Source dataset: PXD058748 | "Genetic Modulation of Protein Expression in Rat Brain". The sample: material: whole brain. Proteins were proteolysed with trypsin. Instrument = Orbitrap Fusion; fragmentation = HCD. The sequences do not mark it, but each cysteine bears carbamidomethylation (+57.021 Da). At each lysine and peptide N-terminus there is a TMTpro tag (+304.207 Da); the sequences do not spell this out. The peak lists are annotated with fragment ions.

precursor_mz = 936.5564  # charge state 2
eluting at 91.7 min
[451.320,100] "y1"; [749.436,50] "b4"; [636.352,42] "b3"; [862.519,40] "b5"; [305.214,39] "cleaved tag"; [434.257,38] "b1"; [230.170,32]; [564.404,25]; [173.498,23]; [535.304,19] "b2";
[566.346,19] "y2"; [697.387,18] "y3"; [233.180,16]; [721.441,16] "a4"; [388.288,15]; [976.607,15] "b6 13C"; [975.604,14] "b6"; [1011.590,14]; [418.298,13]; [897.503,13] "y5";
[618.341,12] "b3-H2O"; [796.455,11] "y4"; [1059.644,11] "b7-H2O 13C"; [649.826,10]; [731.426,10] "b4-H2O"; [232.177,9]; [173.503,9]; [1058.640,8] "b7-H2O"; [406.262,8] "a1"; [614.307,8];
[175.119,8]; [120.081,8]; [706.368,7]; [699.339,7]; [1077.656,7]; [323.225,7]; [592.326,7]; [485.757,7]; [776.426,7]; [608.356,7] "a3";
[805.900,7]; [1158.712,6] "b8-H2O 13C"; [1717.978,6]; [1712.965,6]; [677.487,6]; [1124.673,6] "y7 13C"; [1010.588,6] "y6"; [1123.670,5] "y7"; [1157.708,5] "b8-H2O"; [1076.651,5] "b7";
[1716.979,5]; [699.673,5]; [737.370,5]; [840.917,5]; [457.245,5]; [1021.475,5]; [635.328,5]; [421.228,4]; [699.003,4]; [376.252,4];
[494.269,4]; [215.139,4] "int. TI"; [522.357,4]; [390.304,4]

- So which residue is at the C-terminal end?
  The residue is lysine (K).

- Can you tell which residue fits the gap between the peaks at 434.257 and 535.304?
  Between the peaks lies a gap of 101.047, matching threonine (T), for which the residue mass is 101.048.

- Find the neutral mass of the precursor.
  (m/z − 1.00728) × 2 = 1871.098 Da.

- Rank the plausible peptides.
  ETTIIITVMDK [firm, 99%]

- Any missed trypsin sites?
  None.